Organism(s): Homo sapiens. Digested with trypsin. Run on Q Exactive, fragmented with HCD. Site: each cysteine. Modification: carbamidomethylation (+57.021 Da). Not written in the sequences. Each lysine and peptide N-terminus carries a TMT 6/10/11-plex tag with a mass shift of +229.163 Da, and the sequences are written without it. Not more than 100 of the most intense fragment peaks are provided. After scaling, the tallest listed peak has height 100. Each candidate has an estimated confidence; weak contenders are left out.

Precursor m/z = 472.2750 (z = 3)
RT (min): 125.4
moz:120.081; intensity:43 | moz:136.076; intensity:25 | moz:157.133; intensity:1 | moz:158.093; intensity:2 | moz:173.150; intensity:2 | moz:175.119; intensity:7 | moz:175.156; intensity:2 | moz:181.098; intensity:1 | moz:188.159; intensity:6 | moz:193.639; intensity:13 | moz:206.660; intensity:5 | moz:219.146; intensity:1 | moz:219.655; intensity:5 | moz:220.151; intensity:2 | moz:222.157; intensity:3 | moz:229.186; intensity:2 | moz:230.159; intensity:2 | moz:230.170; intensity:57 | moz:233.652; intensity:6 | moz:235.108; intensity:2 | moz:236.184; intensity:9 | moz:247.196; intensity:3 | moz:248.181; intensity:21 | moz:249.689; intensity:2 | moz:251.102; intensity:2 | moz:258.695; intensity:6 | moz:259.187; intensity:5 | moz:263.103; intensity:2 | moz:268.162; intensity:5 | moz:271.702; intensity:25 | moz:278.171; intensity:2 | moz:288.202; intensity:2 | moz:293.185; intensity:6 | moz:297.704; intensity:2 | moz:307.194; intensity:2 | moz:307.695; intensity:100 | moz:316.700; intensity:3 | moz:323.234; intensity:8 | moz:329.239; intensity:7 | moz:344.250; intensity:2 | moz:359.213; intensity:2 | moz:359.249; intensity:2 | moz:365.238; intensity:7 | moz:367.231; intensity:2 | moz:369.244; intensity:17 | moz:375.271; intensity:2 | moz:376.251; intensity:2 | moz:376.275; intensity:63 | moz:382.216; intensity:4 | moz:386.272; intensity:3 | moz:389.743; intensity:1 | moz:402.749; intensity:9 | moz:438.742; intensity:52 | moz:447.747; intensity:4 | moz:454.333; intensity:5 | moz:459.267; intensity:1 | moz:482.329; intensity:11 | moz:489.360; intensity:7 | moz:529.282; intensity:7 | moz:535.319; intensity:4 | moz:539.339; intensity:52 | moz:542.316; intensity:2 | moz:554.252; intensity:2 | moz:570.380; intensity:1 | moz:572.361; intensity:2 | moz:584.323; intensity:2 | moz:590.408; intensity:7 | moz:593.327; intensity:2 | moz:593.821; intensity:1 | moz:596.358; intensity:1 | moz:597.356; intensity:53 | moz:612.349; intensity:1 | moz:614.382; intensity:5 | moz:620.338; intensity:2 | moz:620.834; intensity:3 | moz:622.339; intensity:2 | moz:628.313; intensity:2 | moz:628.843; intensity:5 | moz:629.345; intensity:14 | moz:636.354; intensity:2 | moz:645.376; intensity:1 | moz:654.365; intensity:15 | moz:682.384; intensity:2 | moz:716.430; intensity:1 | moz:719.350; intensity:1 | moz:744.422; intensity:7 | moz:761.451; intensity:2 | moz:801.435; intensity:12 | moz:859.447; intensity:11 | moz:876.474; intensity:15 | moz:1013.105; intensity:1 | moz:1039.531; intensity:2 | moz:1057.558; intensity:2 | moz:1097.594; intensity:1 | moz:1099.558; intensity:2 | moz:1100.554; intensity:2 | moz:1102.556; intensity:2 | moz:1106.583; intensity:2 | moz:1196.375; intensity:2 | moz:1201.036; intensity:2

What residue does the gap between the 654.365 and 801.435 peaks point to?
Spacing 147.070 -> phenylalanine (F), residue mass 147.068.

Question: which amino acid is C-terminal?
The residue is lysine (K).

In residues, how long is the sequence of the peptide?
Residues: 7.

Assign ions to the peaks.
376.275,y(1)
539.339,y(2)
654.365,y(3)
801.435,y(4)
386.272,b(1)
193.639,b(1)²⁺
614.382,b(3)
307.695,b(3)²⁺
761.451,b(4)
876.474,b(5)
438.742,b(5)²⁺
359.249,y(1)-NH3
636.354,y(3)-H2O
482.329,b(2)-NH3
597.356,b(3)-NH3
744.422,b(4)-NH3
859.447,b(5)-NH3
235.108,internal DF-CO
263.103,internal DF
120.081,Imm-F
136.076,Imm-Y
230.170,intact tag

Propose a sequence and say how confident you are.
RLDFDYK
Confidence: 0.99

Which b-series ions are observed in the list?
b1, b3, b4 and b5.

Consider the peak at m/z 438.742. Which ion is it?
That's b(5)²⁺ at m/z 438.742, in other words the first 5 residues (RLDFD), charge 2+.